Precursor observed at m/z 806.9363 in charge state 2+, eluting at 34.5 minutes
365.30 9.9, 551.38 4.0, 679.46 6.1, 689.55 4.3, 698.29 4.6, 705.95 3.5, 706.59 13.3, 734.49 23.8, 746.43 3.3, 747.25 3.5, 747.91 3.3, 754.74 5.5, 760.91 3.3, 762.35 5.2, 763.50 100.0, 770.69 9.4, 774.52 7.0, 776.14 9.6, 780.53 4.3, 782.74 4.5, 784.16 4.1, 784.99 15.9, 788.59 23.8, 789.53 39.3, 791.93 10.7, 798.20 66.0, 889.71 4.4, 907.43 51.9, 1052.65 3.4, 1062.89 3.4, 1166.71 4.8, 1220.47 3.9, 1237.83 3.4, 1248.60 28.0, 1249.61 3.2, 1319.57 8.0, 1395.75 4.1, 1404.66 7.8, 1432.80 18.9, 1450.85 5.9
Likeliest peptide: SIGTANR[+6.0201]PMGAGEALR[+6.0201]
Confidence: 90%
Modified residues: a heavy SILAC label on R7 and a heavy SILAC label on R16
Molecular formula: C53[13C]12H113N23O22S
Bond coverage: 7 of 15
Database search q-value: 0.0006
Protein match: Interleukin enhancer-binding factor 3 (Ilf3, Q9Z1X4)
Precursor neutral mass: 1611.858 Da
Order taken from the database: I2-R7, P8-M9, G10-A11, G12-E13
Peak labels:
365.30 9.9 y3+, 551.38 4.0 y5+, 679.46 6.1 y7+, 689.55 4.3 b7-NH3+, 698.29 4.6 n/a, 705.95 3.5 n/a, 706.59 13.3 b7+, 734.49 23.8 n/a, 746.43 3.3 n/a, 747.25 3.5 n/a, 747.91 3.3 n/a, 754.74 5.5 n/a, 760.91 3.3 n/a, 762.35 5.2 n/a, 763.50 100.0 y15++, 770.69 9.4 n/a, 774.52 7.0 n/a, 776.14 9.6 n/a, 780.53 4.3 n/a, 782.74 4.5 n/a, 784.16 4.1 n/a, 784.99 15.9 n/a, 788.59 23.8 n/a, 789.53 39.3 n/a, 791.93 10.7 n/a, 798.20 66.0 p-H2O++, 889.71 4.4 n/a, 907.43 51.9 y9+, 1052.65 3.4 y10-NH3+, 1062.89 3.4 n/a, 1166.71 4.8 y11-NH3+, 1220.47 3.9 n/a, 1237.83 3.4 y12-NH3+, 1248.60 28.0 b13+, 1249.61 3.2 b13+ iso1, 1319.57 8.0 b14+, 1395.75 4.1 y14-NH3+, 1404.66 7.8 n/a, 1432.80 18.9 b15+, 1450.85 5.9 n/a

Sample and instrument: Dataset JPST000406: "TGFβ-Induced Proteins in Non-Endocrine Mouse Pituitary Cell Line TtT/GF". This sample is of Mus musculus origin. Sample details: strain: TtT/GF; material: cultured cells; silac mix: vehicle (light) and SB431542 TGFβ receptor I inhibitor (heavy); fraction: fraction 20. The digestion used trypsin. The instrument used was LTQ Orbitrap. Fragment masses are of low resolution, good to about 0.5 m/z.